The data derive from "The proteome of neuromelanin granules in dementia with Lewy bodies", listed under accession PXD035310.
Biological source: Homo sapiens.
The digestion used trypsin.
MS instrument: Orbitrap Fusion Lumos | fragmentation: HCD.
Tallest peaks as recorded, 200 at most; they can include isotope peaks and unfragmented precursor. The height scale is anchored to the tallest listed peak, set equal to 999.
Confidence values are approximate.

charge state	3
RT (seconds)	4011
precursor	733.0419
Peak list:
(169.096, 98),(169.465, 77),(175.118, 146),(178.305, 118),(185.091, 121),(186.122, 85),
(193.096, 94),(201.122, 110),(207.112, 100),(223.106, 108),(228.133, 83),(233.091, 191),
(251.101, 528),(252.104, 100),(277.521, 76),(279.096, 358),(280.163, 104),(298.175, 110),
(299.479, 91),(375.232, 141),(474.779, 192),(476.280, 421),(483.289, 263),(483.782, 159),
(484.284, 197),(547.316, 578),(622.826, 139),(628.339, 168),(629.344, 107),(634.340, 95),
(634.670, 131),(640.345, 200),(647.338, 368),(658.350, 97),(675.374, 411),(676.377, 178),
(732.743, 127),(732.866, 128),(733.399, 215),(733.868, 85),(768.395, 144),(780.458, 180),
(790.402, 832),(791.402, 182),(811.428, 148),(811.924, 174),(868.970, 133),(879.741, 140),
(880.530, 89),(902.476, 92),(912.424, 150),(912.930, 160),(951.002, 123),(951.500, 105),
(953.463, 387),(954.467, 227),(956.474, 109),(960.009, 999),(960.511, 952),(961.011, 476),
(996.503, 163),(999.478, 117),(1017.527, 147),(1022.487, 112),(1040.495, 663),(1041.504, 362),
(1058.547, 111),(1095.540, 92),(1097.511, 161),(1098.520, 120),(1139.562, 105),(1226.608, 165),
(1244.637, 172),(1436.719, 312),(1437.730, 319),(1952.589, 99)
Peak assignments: 175.118 y1, 185.091 internal-PS, 201.122 internal-SL, 251.101 a2, 252.104 a2+i, 279.096 b2, 280.163 internal-PSL-H2O, 298.175 internal-PSL, 375.232 y3, 476.280 y4, 483.289 internal-PSLK(+57.02), 547.316 y5, 622.826 b11²⁺, 640.345 y17³⁺, 647.338 internal-PLSVSY, 658.350 y6-NH3, 675.374 y6, 676.377 y6+i, 790.402 y7, 791.402 y7+i, 811.428 y14²⁺, 811.924 y14²⁺+i, 902.476 y16-H2O²⁺, 951.002 y17-H2O²⁺, 951.500 y17-H2O²⁺+i, 953.463 y8, 954.467 y8+i, 960.009 y17²⁺, 960.511 y17²⁺+i, 961.011 y17²⁺+2i, 1017.527 y18²⁺, 1022.487 y9-H2O, 1040.495 y9, 1041.504 y9+i, 1058.547 b9, 1139.562 y10, 1244.637 b11, 1436.719 y13, 1437.730 y13+i
Interpretation: YDPSLK(+57.02)PLSVSYDQATSLR - high
Mods: carbamidomethylation on K6 | Calculated monoisotopic mass: 2196.1063 Da | Explained intensity: 71% | Cleavages seen: 13 of 18 | Source protein: Carbonic anhydrase 2 (CA2, P00918) | Taxon: Homo sapiens | Precursor neutral mass: 2196.104 Da | Order not shown by the fragments: P3-L5, P7-S9, S17-L18